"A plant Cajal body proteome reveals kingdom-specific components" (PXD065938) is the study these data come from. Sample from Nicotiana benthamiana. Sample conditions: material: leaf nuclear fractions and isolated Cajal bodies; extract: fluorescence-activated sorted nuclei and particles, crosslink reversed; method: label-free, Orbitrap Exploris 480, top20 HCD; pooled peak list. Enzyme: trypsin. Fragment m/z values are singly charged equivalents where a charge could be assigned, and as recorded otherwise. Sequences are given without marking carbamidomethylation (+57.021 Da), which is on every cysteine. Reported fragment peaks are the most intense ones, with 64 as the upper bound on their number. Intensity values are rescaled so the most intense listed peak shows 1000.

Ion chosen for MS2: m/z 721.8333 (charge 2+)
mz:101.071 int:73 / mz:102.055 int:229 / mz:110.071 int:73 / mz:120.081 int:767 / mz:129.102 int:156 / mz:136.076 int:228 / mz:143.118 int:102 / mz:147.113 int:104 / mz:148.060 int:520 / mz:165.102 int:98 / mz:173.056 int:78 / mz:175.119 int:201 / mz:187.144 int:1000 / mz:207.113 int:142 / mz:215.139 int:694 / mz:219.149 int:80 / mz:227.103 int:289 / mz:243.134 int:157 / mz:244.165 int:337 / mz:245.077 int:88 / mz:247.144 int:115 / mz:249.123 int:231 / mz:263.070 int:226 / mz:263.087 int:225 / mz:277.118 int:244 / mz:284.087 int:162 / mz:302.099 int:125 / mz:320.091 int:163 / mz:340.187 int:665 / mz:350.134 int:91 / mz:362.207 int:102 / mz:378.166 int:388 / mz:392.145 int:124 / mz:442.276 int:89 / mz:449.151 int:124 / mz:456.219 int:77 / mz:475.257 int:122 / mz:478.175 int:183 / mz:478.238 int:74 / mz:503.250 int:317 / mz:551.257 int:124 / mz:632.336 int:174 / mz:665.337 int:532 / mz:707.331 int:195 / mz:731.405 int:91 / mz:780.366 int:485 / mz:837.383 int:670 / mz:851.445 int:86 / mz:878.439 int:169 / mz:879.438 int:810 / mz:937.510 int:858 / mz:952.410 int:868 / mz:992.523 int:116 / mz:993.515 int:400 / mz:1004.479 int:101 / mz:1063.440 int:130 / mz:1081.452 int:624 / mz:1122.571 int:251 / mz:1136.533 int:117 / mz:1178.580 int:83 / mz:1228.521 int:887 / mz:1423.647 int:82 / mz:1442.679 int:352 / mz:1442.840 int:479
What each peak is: y1 +K = 147.113; y4 +HGD = 456.219; y9 = 937.510; b2 +M(ox)D = 263.070; b3 +G = 320.091; y1-H2O = 129.102; precursor = 1442.679; imm(H) = 110.071
Peptide: M(ox)DGWPALSIHGDK, probability 0.35